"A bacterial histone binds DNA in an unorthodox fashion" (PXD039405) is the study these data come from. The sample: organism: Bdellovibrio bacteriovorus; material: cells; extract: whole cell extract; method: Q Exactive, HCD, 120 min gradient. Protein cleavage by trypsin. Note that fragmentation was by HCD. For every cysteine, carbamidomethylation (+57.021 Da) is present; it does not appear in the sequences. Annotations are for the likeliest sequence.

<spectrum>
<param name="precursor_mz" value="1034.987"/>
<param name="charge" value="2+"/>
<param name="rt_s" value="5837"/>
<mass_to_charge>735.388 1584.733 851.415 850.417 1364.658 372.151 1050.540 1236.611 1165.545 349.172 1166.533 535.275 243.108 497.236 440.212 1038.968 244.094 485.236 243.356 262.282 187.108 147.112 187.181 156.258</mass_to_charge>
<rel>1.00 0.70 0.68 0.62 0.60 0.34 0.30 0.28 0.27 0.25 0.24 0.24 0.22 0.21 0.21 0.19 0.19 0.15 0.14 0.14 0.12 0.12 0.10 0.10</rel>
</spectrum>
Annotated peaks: y1 (147.11); internal SV (187.11); b3 (243.11); internal NE (244.09); y3 (349.17); b4 (372.15); b5 (485.24); y5 (535.28); y7 (735.39); y8 (850.42); y10 (1050.54); y11 (1165.55); y12 (1236.61); y14 (1364.66); y16 (1584.73)
Matches:
1. GANEIGYGAADTVN[Deamidated]SISVSDK (confidence 0.99)
Mods: deamidation on N14 | Monoisotopic mass: 2067.9597 Da | Bonds covered: 12 of 20 | Protein: Porin (Bd0425, Q6MQN6) | Residues: 282-302 | Neutral mass: 2067.959 Da